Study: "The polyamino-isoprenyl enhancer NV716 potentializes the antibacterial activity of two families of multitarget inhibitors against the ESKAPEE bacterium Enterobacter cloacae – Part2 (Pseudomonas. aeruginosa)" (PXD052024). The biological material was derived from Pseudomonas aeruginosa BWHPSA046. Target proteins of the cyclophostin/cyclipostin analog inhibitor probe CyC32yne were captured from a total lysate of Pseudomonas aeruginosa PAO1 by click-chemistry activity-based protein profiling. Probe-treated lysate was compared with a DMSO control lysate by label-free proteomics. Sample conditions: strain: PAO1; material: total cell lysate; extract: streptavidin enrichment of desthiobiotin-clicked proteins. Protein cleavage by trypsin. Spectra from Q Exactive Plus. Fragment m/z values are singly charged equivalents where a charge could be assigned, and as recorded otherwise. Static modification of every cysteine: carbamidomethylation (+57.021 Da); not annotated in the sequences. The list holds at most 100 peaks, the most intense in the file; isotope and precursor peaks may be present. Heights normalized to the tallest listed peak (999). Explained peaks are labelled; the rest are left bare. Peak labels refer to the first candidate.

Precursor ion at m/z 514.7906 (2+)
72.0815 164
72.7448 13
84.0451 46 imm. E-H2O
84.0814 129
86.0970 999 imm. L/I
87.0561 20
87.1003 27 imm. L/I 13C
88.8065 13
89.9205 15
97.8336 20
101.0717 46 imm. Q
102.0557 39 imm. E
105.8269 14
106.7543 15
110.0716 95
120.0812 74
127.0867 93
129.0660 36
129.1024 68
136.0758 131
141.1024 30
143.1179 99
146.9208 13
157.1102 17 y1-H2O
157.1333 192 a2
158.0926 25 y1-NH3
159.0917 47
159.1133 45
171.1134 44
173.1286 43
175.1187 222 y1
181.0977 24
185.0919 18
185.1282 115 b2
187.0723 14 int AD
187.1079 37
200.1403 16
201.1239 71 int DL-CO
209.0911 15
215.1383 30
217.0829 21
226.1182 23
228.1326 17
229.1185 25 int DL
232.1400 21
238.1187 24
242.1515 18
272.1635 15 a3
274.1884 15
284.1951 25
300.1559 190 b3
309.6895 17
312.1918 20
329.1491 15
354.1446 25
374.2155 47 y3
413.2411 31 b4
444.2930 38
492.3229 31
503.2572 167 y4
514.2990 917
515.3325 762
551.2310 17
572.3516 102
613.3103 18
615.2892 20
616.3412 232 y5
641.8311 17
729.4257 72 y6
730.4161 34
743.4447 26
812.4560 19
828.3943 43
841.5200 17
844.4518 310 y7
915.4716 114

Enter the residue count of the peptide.
Its length is 9 residues.

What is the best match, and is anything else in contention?
LADLLEAQR - confident

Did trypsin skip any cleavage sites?
Missed cleavages: none.

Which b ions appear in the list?
b2, b3 and b4.